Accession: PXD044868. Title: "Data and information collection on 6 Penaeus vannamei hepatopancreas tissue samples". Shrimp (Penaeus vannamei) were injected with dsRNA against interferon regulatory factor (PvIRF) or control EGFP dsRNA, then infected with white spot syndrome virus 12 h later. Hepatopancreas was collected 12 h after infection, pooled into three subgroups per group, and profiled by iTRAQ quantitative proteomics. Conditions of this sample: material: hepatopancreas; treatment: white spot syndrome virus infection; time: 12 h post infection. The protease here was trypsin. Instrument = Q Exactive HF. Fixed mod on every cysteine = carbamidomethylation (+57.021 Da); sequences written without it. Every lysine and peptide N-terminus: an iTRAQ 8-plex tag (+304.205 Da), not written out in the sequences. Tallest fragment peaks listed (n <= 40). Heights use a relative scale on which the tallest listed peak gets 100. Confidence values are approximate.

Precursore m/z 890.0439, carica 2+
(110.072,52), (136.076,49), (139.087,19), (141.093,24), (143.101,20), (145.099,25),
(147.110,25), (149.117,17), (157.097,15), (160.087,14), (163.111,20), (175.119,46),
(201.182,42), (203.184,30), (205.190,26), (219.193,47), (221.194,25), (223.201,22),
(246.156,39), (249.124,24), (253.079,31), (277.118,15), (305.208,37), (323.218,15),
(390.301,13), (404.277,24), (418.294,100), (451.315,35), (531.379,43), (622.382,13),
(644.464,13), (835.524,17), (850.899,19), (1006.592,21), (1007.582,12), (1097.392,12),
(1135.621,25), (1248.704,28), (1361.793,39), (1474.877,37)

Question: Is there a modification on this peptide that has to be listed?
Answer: None.

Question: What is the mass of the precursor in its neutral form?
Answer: Multiplying (m/z − 1.00728) by 2 gives a neutral mass of 1778.073 Da.

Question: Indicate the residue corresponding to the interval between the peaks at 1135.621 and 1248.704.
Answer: A residue mass of 113.084, that of leucine or isoleucine (L/I), matches the observed gap of 113.083.

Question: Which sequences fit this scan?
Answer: LLIEGNPHLTVLR - 99%

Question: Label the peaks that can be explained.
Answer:
| m/z | ion |
|---|---|
| 110.07 | imm H |
| 175.12 | y1 |
| 390.30 | a1 |
| 418.29 | b1 |
| 531.38 | b2 |
| 644.46 | b3 |
| 835.52 | y7 |
| 1006.59 | y9 |
| 1135.62 | y10 |
| 1248.70 | y11 |
| 1361.79 | y12 |
| 1474.88 | b11-NH3 |

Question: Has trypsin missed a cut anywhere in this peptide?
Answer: Zero.

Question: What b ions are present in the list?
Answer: b1, b2 and b3.